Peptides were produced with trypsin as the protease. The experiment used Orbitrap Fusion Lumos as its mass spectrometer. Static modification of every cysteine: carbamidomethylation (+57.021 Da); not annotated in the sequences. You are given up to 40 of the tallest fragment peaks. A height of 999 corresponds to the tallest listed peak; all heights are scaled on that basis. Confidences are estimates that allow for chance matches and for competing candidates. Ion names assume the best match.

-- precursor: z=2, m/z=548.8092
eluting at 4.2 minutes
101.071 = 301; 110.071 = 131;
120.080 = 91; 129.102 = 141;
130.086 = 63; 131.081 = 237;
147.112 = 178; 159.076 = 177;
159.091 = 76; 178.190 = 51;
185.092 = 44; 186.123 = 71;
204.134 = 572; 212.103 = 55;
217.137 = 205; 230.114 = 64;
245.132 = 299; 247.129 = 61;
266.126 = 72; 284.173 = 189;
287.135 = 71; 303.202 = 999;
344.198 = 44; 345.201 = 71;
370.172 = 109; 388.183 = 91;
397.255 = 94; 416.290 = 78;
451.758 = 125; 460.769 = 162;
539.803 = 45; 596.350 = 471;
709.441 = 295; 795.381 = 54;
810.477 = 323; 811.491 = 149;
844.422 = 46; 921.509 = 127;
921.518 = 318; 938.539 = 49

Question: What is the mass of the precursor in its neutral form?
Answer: Neutral mass: 1095.604 Da; formula: (m/z − 1.00728) × 2.

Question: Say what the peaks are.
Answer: 147.112 is y1, 284.173 is y2, 397.255 is y3, 596.350 is y5, 709.441 is y6, 810.477 is y7, 938.539 is y8, 159.076 is b2, 287.135 is b3, 388.183 is b4, 129.102 is y1-18, 130.086 is y1-17, 921.518 is y8-17, 460.769 is y8-18^2, 370.172 is b4-18, 131.081 is a2, 539.803 is p-18^2, 212.103 is int(QT-18), 230.114 is int(QT), 101.071 is immonium Q, 110.071 is immonium H

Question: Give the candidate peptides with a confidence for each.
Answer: {"SAQTIAQLHK": 0.99}

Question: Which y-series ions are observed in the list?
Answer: y1, y2, y3, y5, y6, y7 and y8.

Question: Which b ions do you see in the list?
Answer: b2, b3 and b4.

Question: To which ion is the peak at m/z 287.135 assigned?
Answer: At m/z 287.135 the ion is b3, which denotes the first 3 residues (SAQ), charge 1+.

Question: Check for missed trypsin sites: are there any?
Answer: No.